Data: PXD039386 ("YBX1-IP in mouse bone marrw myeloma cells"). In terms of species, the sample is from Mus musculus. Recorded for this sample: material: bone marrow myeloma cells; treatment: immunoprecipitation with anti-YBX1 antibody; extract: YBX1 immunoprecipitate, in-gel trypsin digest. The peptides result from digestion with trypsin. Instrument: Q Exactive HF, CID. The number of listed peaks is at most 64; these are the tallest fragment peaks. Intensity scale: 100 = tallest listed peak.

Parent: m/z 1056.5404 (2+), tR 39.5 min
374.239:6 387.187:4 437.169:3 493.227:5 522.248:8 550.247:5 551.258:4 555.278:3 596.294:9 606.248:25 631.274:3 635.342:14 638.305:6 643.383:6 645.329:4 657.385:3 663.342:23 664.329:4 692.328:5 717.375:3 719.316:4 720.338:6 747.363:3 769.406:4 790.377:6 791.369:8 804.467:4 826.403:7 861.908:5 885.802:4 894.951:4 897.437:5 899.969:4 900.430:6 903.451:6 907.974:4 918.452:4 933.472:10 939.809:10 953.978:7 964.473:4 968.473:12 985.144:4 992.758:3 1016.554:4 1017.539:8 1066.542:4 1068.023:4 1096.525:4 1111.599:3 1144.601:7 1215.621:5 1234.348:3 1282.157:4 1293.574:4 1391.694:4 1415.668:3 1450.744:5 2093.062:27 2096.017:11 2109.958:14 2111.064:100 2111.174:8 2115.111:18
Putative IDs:
1) YITDGIYAAQILAIDDGSGR: 99%
Modifications: none | Precursor error: +6.0 ppm | Matched intensity: 27% | Backbone bonds with an ion: 11 of 19 | Organism: Mus musculus | Precursor neutral mass: 2111.066 Da | Residues the ladder does not order: Y1-I2, T3-D4, A13-I14, D15-R20
Fragment ions: 606.25 y6 | 790.38 y8 | 903.45 y9 | 1016.55 y10 | 1144.60 y11 | 1215.62 y12 | 918.45 y18++ | 493.23 b4 | 550.25 b5 | 663.34 b6 | 826.40 b7 | 897.44 b8 | 968.47 b9 | 1096.53 b10 | 645.33 b6-H2O | 635.34 a6 | 387.19 int ITDG